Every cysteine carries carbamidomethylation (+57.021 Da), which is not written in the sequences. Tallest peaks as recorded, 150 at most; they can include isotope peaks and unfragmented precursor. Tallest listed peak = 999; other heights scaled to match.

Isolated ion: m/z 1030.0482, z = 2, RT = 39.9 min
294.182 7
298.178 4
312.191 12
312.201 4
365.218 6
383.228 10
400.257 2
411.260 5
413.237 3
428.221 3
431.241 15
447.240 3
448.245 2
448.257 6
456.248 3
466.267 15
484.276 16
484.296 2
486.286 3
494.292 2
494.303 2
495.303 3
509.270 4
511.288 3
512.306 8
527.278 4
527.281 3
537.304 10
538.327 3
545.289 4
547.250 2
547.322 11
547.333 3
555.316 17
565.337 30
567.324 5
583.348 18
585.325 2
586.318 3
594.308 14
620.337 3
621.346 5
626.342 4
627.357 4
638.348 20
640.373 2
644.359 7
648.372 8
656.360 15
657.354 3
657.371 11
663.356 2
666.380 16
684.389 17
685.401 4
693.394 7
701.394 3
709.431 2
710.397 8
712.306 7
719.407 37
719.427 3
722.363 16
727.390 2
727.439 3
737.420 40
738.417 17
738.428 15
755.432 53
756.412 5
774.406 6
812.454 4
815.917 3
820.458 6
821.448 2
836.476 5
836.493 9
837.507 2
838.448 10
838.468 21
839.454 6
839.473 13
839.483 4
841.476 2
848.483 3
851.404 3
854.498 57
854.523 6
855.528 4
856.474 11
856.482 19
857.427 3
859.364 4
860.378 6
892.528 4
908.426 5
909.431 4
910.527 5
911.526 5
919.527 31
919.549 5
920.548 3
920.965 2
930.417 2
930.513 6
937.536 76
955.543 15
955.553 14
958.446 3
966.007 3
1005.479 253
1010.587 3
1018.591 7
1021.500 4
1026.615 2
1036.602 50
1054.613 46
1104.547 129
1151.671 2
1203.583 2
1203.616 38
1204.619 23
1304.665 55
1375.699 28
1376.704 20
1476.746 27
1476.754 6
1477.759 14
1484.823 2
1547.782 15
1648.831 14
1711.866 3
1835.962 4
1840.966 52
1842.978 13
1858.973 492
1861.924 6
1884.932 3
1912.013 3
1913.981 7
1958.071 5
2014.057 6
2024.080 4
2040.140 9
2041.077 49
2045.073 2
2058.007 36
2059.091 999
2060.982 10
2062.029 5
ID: TVPLTATATVVPGQ[Deamidated]QYHFK (confidence 0.90); alternatively TVPLTATATVVPGQQ[Deamidated]YHFK (confidence 0.05)
Same sequence; the site is what is uncertain.
Modified residues: deamidation on Q14 | Formula: C95H147N23O28 | Monoisotopic mass: 2058.0786 Da | Precursor error: +1.6 ppm | Backbone bonds with an ion: 16 of 18 | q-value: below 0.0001 | Measured neutral mass: 2058.082 Da
Assigned peaks under the best match: 294.182 (y2) | 298.178 (b3) | 312.191 (int PLT) | 383.228 (int PLTA) | 411.260 (b4) | 431.241 (y3) | 484.276 (int PLTAT) | 494.292 (b5-H2O) | 512.306 (b5) | 555.316 (int PLTATA) | 565.337 (b6-H2O) | 583.348 (b6) | 594.308 (y4) | 666.380 (b7-H2O) | 684.389 (b7) | 712.306 (int PGQ[Deamidated]QYH) | 722.363 (y5) | 727.439 (a8) | 737.420 (b8-H2O) | 738.417 (b8-H2O isotope) | 738.428 (b8-H2O isotope) | 755.432 (b8) | 774.406 (y14++) | 815.917 (y15-H2O++) | 838.468 (b9-H2O) | 839.473 (b9-H2O isotope) | 851.404 (y6) | 856.474 (b9) | 908.426 (y7) | 909.431 (y7 isotope) | 937.536 (b10-H2O) | 955.543 (b10) | 1005.479 (y8) | 1026.615 (a11) | 1036.602 (b11-H2O) | 1054.613 (b11) | 1104.547 (y9) | 1151.671 (b12) | 1203.616 (y10) | 1204.619 (y10 isotope) | 1304.665 (y11) | 1375.699 (y12) | 1376.704 (y12 isotope) | 1476.746 (y13) | 1477.759 (y13 isotope) | 1547.782 (y14) | 1648.831 (y15) | 1840.966 (y17-H2O) | 1858.973 (y17) | 2059.091 (parent)

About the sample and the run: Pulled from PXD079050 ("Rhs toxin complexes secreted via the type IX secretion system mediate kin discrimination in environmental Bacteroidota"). In terms of species, the sample is from Chryseobacterium nematophagum. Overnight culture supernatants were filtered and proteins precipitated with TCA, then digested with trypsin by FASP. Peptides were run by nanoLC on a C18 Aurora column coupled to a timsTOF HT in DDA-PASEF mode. The sample: material: culture supernatant (secreted proteins); genotype: wild type; time: overnight culture; extract: TCA precipitation. Peptides were generated by digestion with trypsin. Instrument of acquisition: timsTOF HT.